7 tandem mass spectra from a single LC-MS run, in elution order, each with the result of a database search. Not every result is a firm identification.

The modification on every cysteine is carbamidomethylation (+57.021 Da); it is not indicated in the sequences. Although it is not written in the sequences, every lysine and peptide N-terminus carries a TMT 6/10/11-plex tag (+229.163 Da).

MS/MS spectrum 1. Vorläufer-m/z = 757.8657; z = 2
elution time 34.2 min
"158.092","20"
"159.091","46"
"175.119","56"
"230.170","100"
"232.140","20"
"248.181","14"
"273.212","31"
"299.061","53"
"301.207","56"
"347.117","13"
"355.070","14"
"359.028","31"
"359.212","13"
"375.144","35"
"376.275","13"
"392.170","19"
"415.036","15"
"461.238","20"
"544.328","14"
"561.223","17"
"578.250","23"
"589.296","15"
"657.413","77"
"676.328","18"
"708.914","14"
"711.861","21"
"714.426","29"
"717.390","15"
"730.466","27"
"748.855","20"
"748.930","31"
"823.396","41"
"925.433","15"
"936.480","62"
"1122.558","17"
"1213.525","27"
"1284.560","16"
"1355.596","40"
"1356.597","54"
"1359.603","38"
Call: ACQSFIWCGR picked at isotope +1
Probability: 0.99
Modified residues: only the fixed ones
What each peak is: 175.119 y(1), 232.140 y(2), 392.170 y(3), 578.250 y(4), 925.433 y(7), 1213.525 y(9), 301.207 b(1), 461.238 b(2), 589.296 b(3), 676.328 b(4), 823.396 b(5), 936.480 b(6), 1122.558 b(7), 158.092 y(1)-NH3, 375.144 y(3)-NH3, 561.223 y(4)-NH3, 273.212 a(1), 748.855 precursor-NH3++, 347.117 int(WC), 159.091 immonium W, 230.170 tag ion

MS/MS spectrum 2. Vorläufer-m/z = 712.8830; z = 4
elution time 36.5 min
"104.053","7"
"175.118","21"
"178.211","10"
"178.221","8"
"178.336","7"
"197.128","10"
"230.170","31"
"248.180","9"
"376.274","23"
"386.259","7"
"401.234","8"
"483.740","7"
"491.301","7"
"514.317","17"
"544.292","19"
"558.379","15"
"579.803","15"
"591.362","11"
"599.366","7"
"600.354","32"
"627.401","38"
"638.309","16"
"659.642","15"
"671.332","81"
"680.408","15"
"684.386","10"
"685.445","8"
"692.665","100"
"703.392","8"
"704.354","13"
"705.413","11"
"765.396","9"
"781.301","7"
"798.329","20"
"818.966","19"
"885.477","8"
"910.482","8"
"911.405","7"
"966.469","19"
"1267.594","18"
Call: GVTYDSGGLSLKPSN[+0.9840]SMATM[+15.9949]K
Probability: 0.40
Lower-ranked matches: GVTYDSGGLSLKPSN[+0.9840]SM[+15.9949]ATMK (0.40)
Source protein: Probable cytosol aminopeptidase (pepA, A0ABX6NJZ2); Location: 298-318; Species: Oceanidesulfovibrio marinus
What each peak is (top candidate): 376.274 y(1), 885.477 y(12)++, 386.259 b(2), 765.396 b(5), 966.469 b(8), 818.966 b(12)++, 104.053 immonium M, 230.170 tag ion

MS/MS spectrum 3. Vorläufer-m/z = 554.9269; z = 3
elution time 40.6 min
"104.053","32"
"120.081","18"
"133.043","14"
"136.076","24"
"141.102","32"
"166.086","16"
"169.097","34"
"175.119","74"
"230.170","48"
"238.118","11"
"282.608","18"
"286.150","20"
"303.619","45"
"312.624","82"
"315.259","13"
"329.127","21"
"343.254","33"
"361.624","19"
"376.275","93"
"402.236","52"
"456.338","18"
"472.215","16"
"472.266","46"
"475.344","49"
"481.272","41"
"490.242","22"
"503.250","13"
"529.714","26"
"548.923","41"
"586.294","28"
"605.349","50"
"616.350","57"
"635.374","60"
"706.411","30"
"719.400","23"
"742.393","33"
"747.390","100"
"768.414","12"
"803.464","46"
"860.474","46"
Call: LFDYVGDPNAER with a calcium ion in place of two protons (+37.947 Da) (unlocalised)
Probability: 0.40
What each peak is: 175.119 y(1), 586.294 y(5), 529.714 y(9)++, 343.254 b(1), 605.349 b(3), 768.414 b(4), 286.150 y(2)-H2O, 472.215 y(4)-NH3, 361.624 y(6)-NH3++, 315.259 a(1), 548.923 precursor-H2O+++, 120.081 immonium F, 136.076 immonium Y, 230.170 tag ion

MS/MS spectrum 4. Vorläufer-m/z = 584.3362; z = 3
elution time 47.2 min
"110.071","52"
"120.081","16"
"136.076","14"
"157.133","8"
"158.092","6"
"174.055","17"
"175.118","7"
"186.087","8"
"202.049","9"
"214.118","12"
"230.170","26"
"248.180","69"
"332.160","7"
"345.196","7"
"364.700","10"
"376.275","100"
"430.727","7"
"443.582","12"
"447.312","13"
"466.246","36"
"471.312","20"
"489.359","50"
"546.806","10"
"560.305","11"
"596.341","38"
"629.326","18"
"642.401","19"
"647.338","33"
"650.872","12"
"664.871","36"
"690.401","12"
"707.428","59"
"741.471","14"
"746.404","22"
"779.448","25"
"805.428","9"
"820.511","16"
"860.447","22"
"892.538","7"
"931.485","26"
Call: CLGSVNAIW[+31.9898]IK
Probability: 0.90
Modified residues: dioxidation on W9
What each peak is: 376.275 y(1), 489.359 y(2), 707.428 y(3), 820.511 y(4), 560.305 b(3), 647.338 b(4), 746.404 b(5), 860.447 b(6), 931.485 b(7), 690.401 y(3)-NH3, 629.326 b(4)-H2O, 158.092 int(NA-CO), 186.087 int(NA), 214.118 int(VN), 332.160 int(IW[+31.9898]), 230.170 tag ion

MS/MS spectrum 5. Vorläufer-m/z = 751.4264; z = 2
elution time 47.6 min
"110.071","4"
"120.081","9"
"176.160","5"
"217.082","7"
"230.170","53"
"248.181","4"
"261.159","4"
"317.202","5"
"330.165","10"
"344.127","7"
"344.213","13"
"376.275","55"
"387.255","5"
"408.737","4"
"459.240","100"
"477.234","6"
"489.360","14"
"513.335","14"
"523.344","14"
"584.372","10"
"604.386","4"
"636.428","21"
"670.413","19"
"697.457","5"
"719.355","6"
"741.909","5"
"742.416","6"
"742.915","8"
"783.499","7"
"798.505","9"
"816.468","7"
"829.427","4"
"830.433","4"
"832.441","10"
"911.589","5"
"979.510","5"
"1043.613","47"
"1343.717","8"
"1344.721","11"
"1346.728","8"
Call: NN[+0.9840]PYIFFK
Probability: 0.99
Modified residues: deamidation on N2; Source protein: Dissimilatory-type sulfite reductase subunit alpha (dsrA, A0A6P1ZMT0); Location: 409-416; Species: Oceanidesulfovibrio marinus
What each peak is: 376.275 y(1), 523.344 y(2), 670.413 y(3), 783.499 y(4), 1043.613 y(6), 344.213 b(1), 459.240 b(2), 719.355 b(4), 832.441 b(5), 979.510 b(6), 742.416 precursor-H2O++, 742.915 precursor-NH3++, 261.159 int(IF), 120.081 immonium F, 230.170 tag ion

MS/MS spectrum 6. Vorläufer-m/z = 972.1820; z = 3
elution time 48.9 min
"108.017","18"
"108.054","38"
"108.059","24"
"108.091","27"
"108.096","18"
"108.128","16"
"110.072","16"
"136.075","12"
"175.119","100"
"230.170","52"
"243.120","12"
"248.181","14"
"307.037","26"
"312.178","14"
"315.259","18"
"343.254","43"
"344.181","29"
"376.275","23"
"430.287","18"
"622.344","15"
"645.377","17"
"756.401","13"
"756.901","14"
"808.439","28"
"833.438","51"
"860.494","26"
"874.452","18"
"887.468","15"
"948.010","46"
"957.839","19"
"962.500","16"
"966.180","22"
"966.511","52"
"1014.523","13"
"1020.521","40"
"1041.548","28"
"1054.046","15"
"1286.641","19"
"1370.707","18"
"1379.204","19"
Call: not identified

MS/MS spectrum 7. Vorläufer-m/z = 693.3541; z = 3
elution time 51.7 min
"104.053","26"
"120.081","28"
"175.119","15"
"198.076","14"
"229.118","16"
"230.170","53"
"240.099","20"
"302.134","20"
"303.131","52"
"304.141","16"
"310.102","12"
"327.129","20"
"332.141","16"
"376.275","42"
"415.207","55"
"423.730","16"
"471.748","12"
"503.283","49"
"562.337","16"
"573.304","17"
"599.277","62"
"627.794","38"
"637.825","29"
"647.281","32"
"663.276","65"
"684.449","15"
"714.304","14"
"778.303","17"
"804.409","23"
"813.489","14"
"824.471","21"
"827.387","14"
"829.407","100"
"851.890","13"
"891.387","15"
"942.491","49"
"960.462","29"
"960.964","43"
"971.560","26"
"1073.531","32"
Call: SVSWDEALDYVADK and a sodium ion in place of a proton (+21.982 Da), position not fixed by the fragments
Probability: 0.40
What each peak is: 376.275 y(1), 562.337 y(3), 824.471 y(5), 573.304 y(8)++, 637.825 y(9)++, 804.409 b(5), 230.170 tag ion

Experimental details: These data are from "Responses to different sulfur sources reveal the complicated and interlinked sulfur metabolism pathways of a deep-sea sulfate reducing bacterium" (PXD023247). The sample was taken from Oceanidesulfovibrio marinus. Conditions of this sample: run type: fraction series; strain: CS1; material: cells. Protease used: trypsin. Peptides were fragmented with HCD and the spectra were recorded on Q Exactive Plus.